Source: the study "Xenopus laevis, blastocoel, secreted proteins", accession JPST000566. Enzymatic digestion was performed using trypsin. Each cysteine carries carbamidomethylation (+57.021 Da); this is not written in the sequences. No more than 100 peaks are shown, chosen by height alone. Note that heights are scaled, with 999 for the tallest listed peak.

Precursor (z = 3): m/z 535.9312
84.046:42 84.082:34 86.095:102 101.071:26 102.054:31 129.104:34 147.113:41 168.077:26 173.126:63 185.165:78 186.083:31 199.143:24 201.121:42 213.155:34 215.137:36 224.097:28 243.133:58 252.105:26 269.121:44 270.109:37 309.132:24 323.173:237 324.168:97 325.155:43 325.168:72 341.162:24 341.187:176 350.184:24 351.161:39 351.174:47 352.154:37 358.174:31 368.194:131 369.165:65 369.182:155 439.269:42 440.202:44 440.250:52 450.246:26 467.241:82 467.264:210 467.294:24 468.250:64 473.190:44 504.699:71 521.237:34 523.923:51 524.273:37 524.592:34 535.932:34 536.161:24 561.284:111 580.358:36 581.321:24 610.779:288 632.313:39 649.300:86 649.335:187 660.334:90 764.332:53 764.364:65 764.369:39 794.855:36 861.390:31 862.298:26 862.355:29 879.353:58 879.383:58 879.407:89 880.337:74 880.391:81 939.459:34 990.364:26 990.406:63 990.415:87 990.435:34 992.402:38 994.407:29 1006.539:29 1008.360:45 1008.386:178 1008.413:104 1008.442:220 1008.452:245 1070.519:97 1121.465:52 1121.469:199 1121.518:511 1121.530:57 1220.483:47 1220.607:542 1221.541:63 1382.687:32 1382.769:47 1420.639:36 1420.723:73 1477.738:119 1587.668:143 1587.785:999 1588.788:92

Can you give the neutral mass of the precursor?
The calculation (m/z − 1.00728) × 3 returns 1604.772 Da.

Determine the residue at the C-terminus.
K = lysine.

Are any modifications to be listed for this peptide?
No modifications to list.

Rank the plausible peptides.
  QGTVVIEDDCRWK (confident)

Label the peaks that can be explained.
y9 at 1220.607, y8 at 1121.518, y9^2+ at 610.779, b5-H2O at 467.264, y4 at 649.335, b4-NH3 at 369.182, b4-H2O at 368.194, y12 at 1477.738, y8^2+ at 561.284, y7 at 1008.413, Imm-L/I at 86.095, y10^2+ at 660.334, y11 at 1420.723, y7^2+ at 504.699, y5 at 764.364, y7-H2O at 990.406, y6 at 879.383, b3-H2O at 269.121, y6^2+ at 440.202, internal-IEDD at 473.190, y4^2+ at 325.155, Imm-E-H2O at 84.046, y1 at 147.113, y4-NH3 at 632.313, b3-NH3 at 270.109, b6-H2O at 580.358, y1-H2O at 129.104, p^3+ at 535.932, Imm-K-NH3 at 84.082, b9-H2O at 939.459, Imm-E at 102.054, b2 at 186.083, y6-H2O at 861.390, y6-NH3 at 862.355, a1 at 101.071, b2-H2O at 168.077, b6-NH3 at 581.321

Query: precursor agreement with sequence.
Calculated m/z: 535.9278; error: +6.3 ppm.

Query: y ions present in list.
y1, y4, y5, y6, y7, y8, y9, y10, y11 and y12.

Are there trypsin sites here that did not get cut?
The enzyme failed to cut after R11, giving a count of 1.

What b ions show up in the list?
b2.